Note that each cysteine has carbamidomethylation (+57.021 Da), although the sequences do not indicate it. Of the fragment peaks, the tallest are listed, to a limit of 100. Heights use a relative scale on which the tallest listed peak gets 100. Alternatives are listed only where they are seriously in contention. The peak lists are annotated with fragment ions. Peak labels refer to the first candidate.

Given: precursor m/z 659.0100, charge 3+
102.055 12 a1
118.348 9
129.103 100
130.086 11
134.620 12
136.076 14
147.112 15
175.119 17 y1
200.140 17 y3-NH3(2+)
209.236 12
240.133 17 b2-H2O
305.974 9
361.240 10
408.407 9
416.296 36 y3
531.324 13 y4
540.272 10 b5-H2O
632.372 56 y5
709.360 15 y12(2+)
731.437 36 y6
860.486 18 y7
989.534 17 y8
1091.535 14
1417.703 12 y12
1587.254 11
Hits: {"EKATQPETTEEVTDLKR": "very likely, 90%"}
PTMs: none
Intensity explained: 55%
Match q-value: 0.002
Source protein: Shootin-1 (SHTN1, A0MZ66)
Protein's organism: Homo sapiens
Neutral mass: 1974.008 Da
Order taken from the database: E1-Q5, P6-T9, L15-K16

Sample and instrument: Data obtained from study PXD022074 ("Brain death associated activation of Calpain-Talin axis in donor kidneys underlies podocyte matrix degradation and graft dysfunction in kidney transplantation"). Origin (species): Homo sapiens. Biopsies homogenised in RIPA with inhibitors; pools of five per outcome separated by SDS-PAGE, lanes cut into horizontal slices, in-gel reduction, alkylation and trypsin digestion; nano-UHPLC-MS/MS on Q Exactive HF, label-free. Proteins were subjected to digestion with trypsin. Data were collected on Q Exactive HF.